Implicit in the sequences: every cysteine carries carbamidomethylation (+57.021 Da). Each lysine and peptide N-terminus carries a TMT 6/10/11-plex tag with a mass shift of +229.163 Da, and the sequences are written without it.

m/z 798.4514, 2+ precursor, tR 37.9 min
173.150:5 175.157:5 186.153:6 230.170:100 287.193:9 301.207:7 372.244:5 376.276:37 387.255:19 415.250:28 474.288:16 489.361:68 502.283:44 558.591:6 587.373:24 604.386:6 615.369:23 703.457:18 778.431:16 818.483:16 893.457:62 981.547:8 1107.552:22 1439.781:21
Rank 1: GQSIYDVDLK
Confidence in the match: secure
Other candidates: none close
Calculated monoisotopic mass: 1594.8972 Da
Error: -5.6 ppm
Intensity explained: 91%
Bonds covered: 9 of 9
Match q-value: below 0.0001
Protein: Hemopexin (hpx, Q6PHG2)
Protein positions: 372-381
Taxon: Danio rerio
Observed mass: 1594.888 Da
Ions assigned: 376.276: y1, 489.361: y2, 604.386: y3, 703.457: y4, 818.483: y5, 981.547: y6, 287.193: b1, 415.250: b2, 502.283: b3, 615.369: b4, 778.431: b5, 893.457: b6, 1107.552: b8, 387.255: a2, 474.288: a3, 587.373: a4, 230.170: intact tag

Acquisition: Taxon: Danio rerio. Conditions of this sample: material: testis; time: 21 days exposure. For digestion, trypsin was used. The instrument was Q Exactive.